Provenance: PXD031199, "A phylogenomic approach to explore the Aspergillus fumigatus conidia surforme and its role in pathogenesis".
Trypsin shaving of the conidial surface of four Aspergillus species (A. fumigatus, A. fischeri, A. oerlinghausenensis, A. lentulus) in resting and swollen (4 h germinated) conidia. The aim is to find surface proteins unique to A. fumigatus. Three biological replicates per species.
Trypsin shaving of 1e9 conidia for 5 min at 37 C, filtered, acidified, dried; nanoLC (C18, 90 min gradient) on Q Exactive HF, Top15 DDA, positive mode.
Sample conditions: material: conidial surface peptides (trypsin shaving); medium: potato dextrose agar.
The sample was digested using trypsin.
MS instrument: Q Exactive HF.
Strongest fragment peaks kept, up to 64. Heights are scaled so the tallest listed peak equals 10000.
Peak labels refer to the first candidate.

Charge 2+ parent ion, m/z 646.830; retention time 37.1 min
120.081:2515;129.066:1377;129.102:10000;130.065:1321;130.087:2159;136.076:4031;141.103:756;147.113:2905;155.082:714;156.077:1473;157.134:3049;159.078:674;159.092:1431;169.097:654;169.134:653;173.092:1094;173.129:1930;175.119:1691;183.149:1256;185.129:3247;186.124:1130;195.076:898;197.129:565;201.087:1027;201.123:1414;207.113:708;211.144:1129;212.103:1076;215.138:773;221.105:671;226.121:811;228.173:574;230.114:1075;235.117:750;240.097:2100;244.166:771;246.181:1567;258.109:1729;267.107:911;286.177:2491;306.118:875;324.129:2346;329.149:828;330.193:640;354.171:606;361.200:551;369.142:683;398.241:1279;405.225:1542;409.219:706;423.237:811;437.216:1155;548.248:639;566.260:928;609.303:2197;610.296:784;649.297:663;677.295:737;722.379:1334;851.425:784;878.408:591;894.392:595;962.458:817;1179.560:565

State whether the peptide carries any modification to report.
No, nothing to report.

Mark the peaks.
286.177 is y3 | 423.237 is y4 | 609.303 is y6 | 722.379 is y7 | 851.425 is y8 | 1179.560 is y11 | 185.129 is b2 | 405.225 is y4-18 | 962.458 is y9-17 | 157.134 is a2

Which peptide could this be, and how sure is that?
IAEQEIGEHPLG, 0.99